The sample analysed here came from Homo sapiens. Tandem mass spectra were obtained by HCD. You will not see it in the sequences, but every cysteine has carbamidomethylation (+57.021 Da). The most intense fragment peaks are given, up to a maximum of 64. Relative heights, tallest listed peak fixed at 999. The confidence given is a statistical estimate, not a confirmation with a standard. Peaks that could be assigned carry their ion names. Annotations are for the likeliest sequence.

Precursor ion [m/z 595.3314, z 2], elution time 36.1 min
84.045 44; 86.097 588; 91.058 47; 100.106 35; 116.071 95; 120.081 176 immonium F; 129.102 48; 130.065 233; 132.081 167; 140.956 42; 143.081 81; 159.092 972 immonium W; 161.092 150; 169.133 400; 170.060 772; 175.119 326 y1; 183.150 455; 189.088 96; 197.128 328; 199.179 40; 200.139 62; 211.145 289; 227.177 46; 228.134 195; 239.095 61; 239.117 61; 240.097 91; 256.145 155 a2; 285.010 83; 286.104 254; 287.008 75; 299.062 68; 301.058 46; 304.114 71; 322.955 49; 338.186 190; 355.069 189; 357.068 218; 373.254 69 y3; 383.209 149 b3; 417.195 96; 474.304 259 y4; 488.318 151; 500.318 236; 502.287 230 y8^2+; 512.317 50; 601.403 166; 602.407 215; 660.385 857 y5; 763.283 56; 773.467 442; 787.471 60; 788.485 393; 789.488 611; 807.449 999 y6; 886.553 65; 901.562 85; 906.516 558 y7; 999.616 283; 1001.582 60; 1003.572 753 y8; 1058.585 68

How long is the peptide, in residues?
The peptide is 9 residues long.

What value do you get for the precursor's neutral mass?
Neutral mass = 2 × (m/z − 1.00728) = 1188.648 Da.

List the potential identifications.
WPVFWTVVR
Confidence: very strong
Other possibilities: none

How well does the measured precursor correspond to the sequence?
The error is +3.2 ppm relative to the theoretical m/z of 595.3295.